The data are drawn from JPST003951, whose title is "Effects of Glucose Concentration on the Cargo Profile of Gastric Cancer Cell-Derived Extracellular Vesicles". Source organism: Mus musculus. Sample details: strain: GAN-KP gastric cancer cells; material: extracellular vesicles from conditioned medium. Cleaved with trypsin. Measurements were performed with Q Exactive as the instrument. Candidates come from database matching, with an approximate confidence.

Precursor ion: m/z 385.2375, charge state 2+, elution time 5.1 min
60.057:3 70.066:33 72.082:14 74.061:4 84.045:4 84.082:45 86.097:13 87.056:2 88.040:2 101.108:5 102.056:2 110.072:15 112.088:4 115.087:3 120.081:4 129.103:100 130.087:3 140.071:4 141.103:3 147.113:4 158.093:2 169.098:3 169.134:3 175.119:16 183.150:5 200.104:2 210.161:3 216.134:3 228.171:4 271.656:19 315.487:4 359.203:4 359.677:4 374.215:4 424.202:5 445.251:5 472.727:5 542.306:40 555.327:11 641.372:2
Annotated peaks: 175.119 = y(1) +R, 374.215 = y(3) +AQ, 445.251 = y(4) +A, 542.306 = y(5) +P, 271.656 = y(5)(2+), 641.372 = y(6) +V, 228.171 = b(2) +KV, 158.093 = y(1)-NH3, 210.161 = b(2)-H2O, 101.108 = a(1), 70.066 = imm. P, 72.082 = imm. V, 84.045 = imm. Q-NH3, 84.082 = imm. K-NH3, 112.088 = imm. R-NH3
Candidate: KVPAAQR
Estimated probability: 99%
Elemental formula: C33H60N12O9
Precursor error: -0.2 ppm
Bonds covered: 5 of 6
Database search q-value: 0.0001
Source protein: Heterochromatin protein 1-binding protein 3 (Hp1bp3, Q3TEA8)
Species: Mus musculus
Observed mass: 768.460 Da
Stretches of unproven order: A5-Q6